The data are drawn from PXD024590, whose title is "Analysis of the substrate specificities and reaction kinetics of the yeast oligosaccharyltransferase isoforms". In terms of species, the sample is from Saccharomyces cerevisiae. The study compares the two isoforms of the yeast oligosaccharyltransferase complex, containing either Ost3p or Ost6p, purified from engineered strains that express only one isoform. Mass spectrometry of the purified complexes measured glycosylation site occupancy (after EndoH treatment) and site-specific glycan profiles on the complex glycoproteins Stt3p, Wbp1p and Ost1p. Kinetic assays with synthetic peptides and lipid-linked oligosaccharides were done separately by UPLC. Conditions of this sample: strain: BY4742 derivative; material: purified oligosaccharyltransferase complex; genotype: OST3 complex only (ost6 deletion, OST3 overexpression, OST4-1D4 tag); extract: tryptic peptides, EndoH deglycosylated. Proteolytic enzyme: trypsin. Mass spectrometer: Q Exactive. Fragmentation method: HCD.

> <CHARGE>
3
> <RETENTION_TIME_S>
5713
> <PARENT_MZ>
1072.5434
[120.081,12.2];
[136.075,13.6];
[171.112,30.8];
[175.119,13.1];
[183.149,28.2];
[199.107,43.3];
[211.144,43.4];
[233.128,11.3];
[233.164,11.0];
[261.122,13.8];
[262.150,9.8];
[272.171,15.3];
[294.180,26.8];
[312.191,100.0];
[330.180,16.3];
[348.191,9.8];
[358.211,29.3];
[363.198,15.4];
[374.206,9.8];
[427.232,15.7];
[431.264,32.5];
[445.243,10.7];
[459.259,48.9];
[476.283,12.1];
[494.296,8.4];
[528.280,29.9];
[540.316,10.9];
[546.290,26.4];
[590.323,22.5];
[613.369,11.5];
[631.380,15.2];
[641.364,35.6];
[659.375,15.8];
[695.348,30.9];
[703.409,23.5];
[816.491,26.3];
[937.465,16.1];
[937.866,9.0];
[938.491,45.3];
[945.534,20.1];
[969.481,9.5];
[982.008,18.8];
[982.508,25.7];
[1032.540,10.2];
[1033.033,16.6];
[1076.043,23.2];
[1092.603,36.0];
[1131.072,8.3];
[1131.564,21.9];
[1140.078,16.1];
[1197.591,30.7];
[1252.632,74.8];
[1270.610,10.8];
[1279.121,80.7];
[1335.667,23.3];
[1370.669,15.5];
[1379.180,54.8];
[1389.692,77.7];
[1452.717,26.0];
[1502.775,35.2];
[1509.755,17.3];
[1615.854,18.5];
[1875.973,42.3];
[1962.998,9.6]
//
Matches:
1. TPLFSIYDQSTSPYLLHC[+57.0215]FELLNLTSR (confidence 99%)
Modified residues: carbamidomethylation on C18; Precursor mass error: +2.3 ppm; Matched intensity: 93%; Backbone bonds with an ion: 24 of 26; Source protein: Squalene synthase ERG9 (ERG9, P29704); Location: 25-51; Organism: Saccharomyces cerevisiae; Neutral mass: 3214.608 Da
Annotated peaks: 175.12 [y1+], 262.15 [y2+], 363.20 [y3+], 476.28 [y4+], 590.32 [y5+], 703.41 [y6+], 816.49 [y7+], 945.53 [y8+], 1092.60 [y9+], 1252.63 [y10+], 1389.69 [y11+], 695.35 [y11++], 1502.78 [y12+], 1615.85 [y13+], 1875.97 [y15+], 938.49 [y15++], 1963.00 [y16+], 982.01 [y16++], 1032.54 [y17++], 1076.04 [y18++], 1140.08 [y19++], 1197.59 [y20++], 1279.12 [y21++], 1335.67 [y22++], 1379.18 [y23++], 1452.72 [y24++], 199.11 [b2+], 312.19 [b3+], 459.26 [b4+], 546.29 [b5+], 659.38 [b6+], 937.47 [b8+], 1370.67 [b23++], 1131.07 [y19-H2O++], 1131.56 [y19-NH3++], 1270.61 [y21-NH3++], 294.18 [b3-H2O+], 528.28 [b5-H2O+], 641.36 [b6-H2O+], 171.11 [a2+], 431.26 [a4+], 631.38 [a6+], 183.15 [int(PL-CO)], 211.14 [int(PL)], 233.13 [int(PY-CO)], 261.12 [int(PY)], 330.18 [int(LFS-H2O)], 348.19 [int(LFS)], 358.21 [int(PLF)], 374.21 [int(PYL)], 445.24 [int(PLFS)], 120.08 [immonium F], 136.08 [immonium Y], 982.51 [y16++ isotope], 1033.03 [y17++ isotope]